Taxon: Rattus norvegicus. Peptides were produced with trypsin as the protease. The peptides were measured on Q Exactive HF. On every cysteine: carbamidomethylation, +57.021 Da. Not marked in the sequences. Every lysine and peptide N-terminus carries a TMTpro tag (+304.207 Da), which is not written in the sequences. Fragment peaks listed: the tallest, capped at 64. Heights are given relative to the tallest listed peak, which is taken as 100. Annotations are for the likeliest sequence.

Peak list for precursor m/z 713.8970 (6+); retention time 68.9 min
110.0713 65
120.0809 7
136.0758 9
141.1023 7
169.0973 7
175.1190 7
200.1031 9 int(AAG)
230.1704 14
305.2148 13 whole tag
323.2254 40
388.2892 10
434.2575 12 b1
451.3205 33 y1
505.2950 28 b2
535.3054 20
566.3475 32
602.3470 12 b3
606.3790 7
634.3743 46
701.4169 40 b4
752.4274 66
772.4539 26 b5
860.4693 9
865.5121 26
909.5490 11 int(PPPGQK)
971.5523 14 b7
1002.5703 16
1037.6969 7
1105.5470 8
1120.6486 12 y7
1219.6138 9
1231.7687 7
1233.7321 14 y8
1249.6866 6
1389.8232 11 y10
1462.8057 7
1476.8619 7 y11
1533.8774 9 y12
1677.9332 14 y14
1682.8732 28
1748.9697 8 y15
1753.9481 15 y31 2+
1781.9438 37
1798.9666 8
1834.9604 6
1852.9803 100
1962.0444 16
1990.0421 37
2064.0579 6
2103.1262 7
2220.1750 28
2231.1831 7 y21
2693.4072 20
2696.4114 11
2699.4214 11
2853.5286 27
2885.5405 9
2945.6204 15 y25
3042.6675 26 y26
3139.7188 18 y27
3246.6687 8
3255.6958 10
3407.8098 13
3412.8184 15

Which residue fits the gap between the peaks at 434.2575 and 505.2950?
The peaks are 71.0375 apart, matching alanine (A) with residue mass 71.0371.

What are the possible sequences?
EAPVAQAPAPPPGQKPAGDAAAGSGSGVLGRPVMEK (confidence 99%)

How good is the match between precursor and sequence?
That is an error of -0.7 ppm, since the calculated m/z is 713.8975.

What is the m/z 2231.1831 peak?
m/z 2231.1831: y21, the last 21 residues (PAGDAAAGSGSGVLGRPVMEK), charge 1+.